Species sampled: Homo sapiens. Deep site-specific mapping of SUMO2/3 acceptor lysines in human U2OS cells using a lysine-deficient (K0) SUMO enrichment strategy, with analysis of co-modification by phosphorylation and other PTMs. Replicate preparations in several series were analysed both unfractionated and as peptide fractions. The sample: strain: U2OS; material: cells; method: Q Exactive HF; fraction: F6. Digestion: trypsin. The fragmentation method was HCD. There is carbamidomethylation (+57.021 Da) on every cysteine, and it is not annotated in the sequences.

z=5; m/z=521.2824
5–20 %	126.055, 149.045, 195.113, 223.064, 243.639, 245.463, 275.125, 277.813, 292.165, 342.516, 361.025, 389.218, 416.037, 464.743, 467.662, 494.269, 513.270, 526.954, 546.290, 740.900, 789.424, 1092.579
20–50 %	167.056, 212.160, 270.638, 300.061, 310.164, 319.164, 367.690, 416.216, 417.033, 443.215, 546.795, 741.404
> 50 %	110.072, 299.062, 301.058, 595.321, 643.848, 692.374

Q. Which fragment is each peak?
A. y4 = 546.290, y9 = 1092.579, y9(2+) = 546.795, y10(2+) +P = 595.321, y11(2+) +P = 643.848, y12(2+) +P = 692.374, y13(2+) +P = 740.900, y13(3+) = 494.269, y14(2+) +P = 789.424, b2 +HH = 275.125, b4 +PA = 443.215, b5(2+) +P = 270.638, b6(2+) +P = 319.164, b7(2+) +P = 367.690, b7(3+) = 245.463, b8(2+) +P = 416.216, b8(3+) = 277.813, b9(2+) +P = 464.743, b9(3+) = 310.164, b10(2+) +P = 513.270, b10(3+) = 342.516, int PP = 195.113, int PPP = 292.165, int PPPP = 389.218, immonium H = 110.072, y13(2+) iso1 = 741.404

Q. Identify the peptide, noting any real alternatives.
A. HHPAPPPPPPPPPPPPLAQHPHHR, high, 99%

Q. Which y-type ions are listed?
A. y4, y9, y10, y11, y12, y13 and y14.

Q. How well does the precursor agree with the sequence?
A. The calculated m/z comes out at 521.2796, for an error of +5.3 ppm.

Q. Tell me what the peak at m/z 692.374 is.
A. Assignment for m/z 692.374: y12(2+), i.e. the last 12 residues (PPPPLAQHPHHR), charge 2+.